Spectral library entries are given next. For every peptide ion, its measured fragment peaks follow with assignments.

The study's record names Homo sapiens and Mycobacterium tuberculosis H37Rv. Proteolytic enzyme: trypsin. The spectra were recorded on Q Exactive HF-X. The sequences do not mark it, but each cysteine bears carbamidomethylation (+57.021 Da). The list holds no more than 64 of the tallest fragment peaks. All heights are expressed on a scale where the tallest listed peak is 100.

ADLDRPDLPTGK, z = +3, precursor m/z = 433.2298
102.06 (rel. 7)
110.07 (rel. 17)
115.09 (rel. 11)
120.08 (rel. 44)
129.10 (rel. 28) [y1-H2O]
130.09 (rel. 15) [y1-NH3]
131.12 (rel. 7)
136.08 (rel. 100)
141.07 (rel. 32)
147.04 (rel. 9)
147.11 (rel. 16) [y1]
159.08 (rel. 17) [a2]
173.09 (rel. 10)
173.13 (rel. 9)
175.12 (rel. 31)
181.10 (rel. 20)
183.11 (rel. 7)
186.12 (rel. 12) [y2-H2O]
187.07 (rel. 13) [b2]
187.14 (rel. 6)
201.12 (rel. 20)
204.13 (rel. 21) [y2]
208.95 (rel. 9)
210.95 (rel. 14)
215.14 (rel. 8)
223.11 (rel. 16)
228.13 (rel. 8)
251.10 (rel. 9)
305.16 (rel. 6)
305.18 (rel. 7) [y3]
322.19 (rel. 7)
323.19 (rel. 8)
344.98 (rel. 6)
361.03 (rel. 6)
363.02 (rel. 16)
401.28 (rel. 12)
402.23 (rel. 19) [y4]
438.28 (rel. 10)
442.26 (rel. 14) [y8++]
451.23 (rel. 7)
488.28 (rel. 11)
499.77 (rel. 12) [y9++]
509.32 (rel. 10)
515.32 (rel. 8) [y5]
539.35 (rel. 10)
556.31 (rel. 31) [y10++]
557.37 (rel. 12)
572.28 (rel. 23)
573.28 (rel. 47)
574.33 (rel. 6)
597.30 (rel. 18)
613.82 (rel. 14) [y11++]
615.34 (rel. 11)
617.33 (rel. 23)
637.33 (rel. 22)
684.32 (rel. 18)
688.36 (rel. 6)
701.34 (rel. 13)
710.38 (rel. 10)
712.33 (rel. 11)
725.45 (rel. 6)
751.37 (rel. 20)
767.35 (rel. 9)
826.41 (rel. 7)
Reliability: 0.99

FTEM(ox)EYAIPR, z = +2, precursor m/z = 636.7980
101.07 (rel. 28)
102.06 (rel. 19) [imm. E]
110.07 (rel. 33)
120.08 (rel. 100) [imm. F]
129.10 (rel. 30)
133.06 (rel. 19)
136.08 (rel. 42) [imm. Y]
144.08 (rel. 11)
147.11 (rel. 25)
158.09 (rel. 13) [y1-NH3]
159.09 (rel. 13)
175.12 (rel. 49) [y1]
176.11 (rel. 24)
185.09 (rel. 11)
185.16 (rel. 12)
195.08 (rel. 17)
197.13 (rel. 20)
199.18 (rel. 27)
201.12 (rel. 15)
203.10 (rel. 14)
213.09 (rel. 14)
214.15 (rel. 14)
221.13 (rel. 39) [a2]
227.18 (rel. 19)
231.11 (rel. 35) [b2-H2O]
249.12 (rel. 26) [b2]
255.15 (rel. 15) [y2-NH3]
272.17 (rel. 90) [y2]
277.08 (rel. 16) [internal EM(ox)]
382.21 (rel. 15)
385.26 (rel. 37) [y3]
388.12 (rel. 16)
416.22 (rel. 13) [y7-CH4SO++]
417.14 (rel. 12)
434.24 (rel. 11)
448.22 (rel. 13) [y7++]
453.24 (rel. 13)
456.29 (rel. 54) [y4]
463.23 (rel. 16)
531.27 (rel. 11)
562.29 (rel. 44)
580.31 (rel. 12)
619.36 (rel. 56) [y5]
627.35 (rel. 25)
661.36 (rel. 24)
675.38 (rel. 29)
719.87 (rel. 13)
721.34 (rel. 18)
732.40 (rel. 14)
748.40 (rel. 47) [y6]
761.41 (rel. 13)
825.40 (rel. 11)
830.40 (rel. 13)
831.43 (rel. 33) [y7-CH4SO]
895.43 (rel. 33) [y7]
902.50 (rel. 18)
945.48 (rel. 13)
946.48 (rel. 18)
960.48 (rel. 39) [y8-CH4SO]
1006.46 (rel. 12) [y8-H2O]
1024.47 (rel. 29) [y8]
1027.43 (rel. 12)
1030.56 (rel. 16)
1045.55 (rel. 32)
Reliability: 0.99

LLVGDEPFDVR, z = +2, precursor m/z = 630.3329
102.06 (rel. 22) [imm. E]
113.74 (rel. 9)
115.09 (rel. 13)
120.08 (rel. 30) [imm. F]
129.10 (rel. 17)
129.88 (rel. 8)
130.09 (rel. 17)
133.06 (rel. 11)
136.08 (rel. 88)
143.08 (rel. 14)
147.11 (rel. 21)
157.10 (rel. 19)
172.29 (rel. 9)
173.13 (rel. 12)
175.11 (rel. 14)
175.12 (rel. 19) [y1]
175.14 (rel. 8)
185.16 (rel. 91)
199.18 (rel. 89) [a2]
201.12 (rel. 10)
203.10 (rel. 20)
213.16 (rel. 24)
227.18 (rel. 88) [b2]
243.13 (rel. 11)
244.16 (rel. 41)
254.16 (rel. 31)
272.12 (rel. 9) [internal VGD]
274.19 (rel. 63) [y2]
319.16 (rel. 10)
323.18 (rel. 13)
329.14 (rel. 9)
343.23 (rel. 10)
347.15 (rel. 19)
360.68 (rel. 8)
389.16 (rel. 45)
416.18 (rel. 35)
430.24 (rel. 9)
434.19 (rel. 25)
532.32 (rel. 17)
569.25 (rel. 10)
579.24 (rel. 19)
580.25 (rel. 9)
584.42 (rel. 8)
597.25 (rel. 22)
608.25 (rel. 10)
633.34 (rel. 49) [y5]
645.41 (rel. 10)
694.30 (rel. 11)
696.30 (rel. 9)
720.18 (rel. 11)
762.38 (rel. 31) [y6]
845.49 (rel. 9)
851.42 (rel. 12)
855.94 (rel. 9)
870.17 (rel. 9)
877.40 (rel. 18) [y7]
901.51 (rel. 10)
932.52 (rel. 14)
934.43 (rel. 93) [y8]
935.54 (rel. 8)
951.49 (rel. 9)
976.32 (rel. 12)
1033.49 (rel. 100) [y9]
1113.87 (rel. 13)
Reliability: 0.99